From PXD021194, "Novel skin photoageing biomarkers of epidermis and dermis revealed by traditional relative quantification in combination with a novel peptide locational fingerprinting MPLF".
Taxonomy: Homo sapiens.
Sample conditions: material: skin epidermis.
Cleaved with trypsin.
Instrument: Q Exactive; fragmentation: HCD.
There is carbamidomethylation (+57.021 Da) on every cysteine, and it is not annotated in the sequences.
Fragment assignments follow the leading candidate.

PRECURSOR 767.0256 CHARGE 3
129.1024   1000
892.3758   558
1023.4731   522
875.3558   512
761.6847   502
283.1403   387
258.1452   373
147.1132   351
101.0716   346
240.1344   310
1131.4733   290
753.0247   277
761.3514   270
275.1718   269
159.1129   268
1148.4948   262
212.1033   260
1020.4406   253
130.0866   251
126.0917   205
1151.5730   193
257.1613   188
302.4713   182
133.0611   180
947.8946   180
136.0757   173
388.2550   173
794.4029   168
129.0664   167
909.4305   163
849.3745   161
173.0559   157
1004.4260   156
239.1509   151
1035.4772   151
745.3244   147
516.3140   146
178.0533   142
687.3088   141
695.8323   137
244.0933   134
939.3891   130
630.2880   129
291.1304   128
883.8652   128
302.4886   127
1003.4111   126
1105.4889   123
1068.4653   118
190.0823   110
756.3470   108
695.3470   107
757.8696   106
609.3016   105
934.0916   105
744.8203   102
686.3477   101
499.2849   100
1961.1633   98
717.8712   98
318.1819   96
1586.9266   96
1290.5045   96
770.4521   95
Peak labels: y1 +K at 147.11, y2 +Q at 275.17, y3 +L at 388.26, y4 +Q at 516.31, y6 +YD at 794.40, y7 +D at 909.43, y8 +N at 1023.47, y9 +K at 1151.57, y16(2+) at 1035.48, b5 at 630.29, b7 +FD at 892.38, b8 +Q at 1020.44, b9 +Q at 1148.49, y1-18 at 129.10, y1-17 at 130.09, y2-18 at 257.16, y2-17 at 258.15, y4-17 at 499.28, y11-18(2+) at 695.35, b2-18 at 212.10, b7-17 at 875.36, b8-17 at 1003.41, b9-17 at 1131.47, b11-17(2+) at 687.31, b12-17(2+) at 744.82, b14-17(2+) at 883.87, b15-17(2+) at 947.89, b16-17(2+) at 1004.43, b17-17(2+) at 1068.47, precursor-17(3+) at 761.35, internal-DQ at 244.09, immonium Q at 101.07, immonium Y at 136.08, b12-17(2+) 13C at 745.32, precursor-17(3+) 13C at 761.68
Best match: [Carbamyl]-SVEDRFDQQKNDYDQLQK [0.90]
Calculated monoisotopic mass: 2298.0513 Da
Matched intensity: 67%
Backbone bonds with an ion: 12 of 17
From protein: Desmoplakin (DSP, P15924)
Organism: Homo sapiens
Residues whose order the peaks leave open: S1-V2, E3-R5, F6-D7, Y13-D14